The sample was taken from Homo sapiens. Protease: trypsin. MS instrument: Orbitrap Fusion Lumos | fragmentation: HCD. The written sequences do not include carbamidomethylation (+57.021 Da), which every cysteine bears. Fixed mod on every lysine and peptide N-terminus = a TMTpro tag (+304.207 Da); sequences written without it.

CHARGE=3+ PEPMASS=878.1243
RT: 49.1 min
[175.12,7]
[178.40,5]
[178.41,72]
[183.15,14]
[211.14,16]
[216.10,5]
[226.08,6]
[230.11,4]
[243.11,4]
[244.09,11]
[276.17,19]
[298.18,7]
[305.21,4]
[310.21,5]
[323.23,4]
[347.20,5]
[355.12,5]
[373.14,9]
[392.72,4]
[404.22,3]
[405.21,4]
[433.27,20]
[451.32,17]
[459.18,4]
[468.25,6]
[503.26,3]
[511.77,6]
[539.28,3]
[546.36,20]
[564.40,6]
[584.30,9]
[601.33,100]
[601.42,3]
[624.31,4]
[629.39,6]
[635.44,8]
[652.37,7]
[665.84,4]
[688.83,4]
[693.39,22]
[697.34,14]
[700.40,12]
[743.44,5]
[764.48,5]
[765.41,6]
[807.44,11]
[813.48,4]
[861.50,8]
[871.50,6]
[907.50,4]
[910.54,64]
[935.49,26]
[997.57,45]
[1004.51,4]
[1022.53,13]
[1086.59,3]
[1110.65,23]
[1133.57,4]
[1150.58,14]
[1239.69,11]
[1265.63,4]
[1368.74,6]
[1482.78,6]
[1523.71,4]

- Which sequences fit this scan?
  QLM(ox)NQSQNEELSPLVPVETR
Estimated probability: 99%

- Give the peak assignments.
  601.33 = y5, 910.54 = y8, 997.57 = y9, 935.49 = b5, 1110.65 = y10, 693.39 = b3, 433.27 = b1, 546.36 = b2, 276.17 = y2, 211.14 = internal PL, 183.15 = internal PL-CO, 1150.58 = b7, 1022.53 = b6, 700.40 = y6, 1239.69 = y11, 807.44 = b4, 244.09 = internal NE, 584.30 = y5-NH3, 373.14 = internal NEE, 175.12 = y1, 298.18 = internal LSP, 1482.78 = y13, 871.50 = b5-CH4SO, 629.39 = b3-CH4SO, 1368.74 = y12, 226.08 = internal NE-H2O, 216.10 = internal QS, 355.12 = internal NEE-H2O, 743.44 = b4-CH4SO, 310.21 = internal PLV, 305.21 = whole tag, 243.11 = internal NQ, 405.21 = y3, 459.18 = internal SQNE, 813.48 = y7, 907.50 = a5, 1004.51 = b6-H2O, 1086.59 = b7-CH4SO

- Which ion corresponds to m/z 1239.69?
  The ion observed at m/z 1239.69 is y11. It represents the last 11 residues (ELSPLVPVETR), charge 1+.

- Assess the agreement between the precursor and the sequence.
  Calculated m/z 878.1239 implies an error of +0.5 ppm.

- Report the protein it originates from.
  Centrosomal protein of 97 kDa (CEP97, Q8IW35), residues 303 to 322.

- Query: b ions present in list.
  b1, b2, b3, b4, b5, b6 and b7.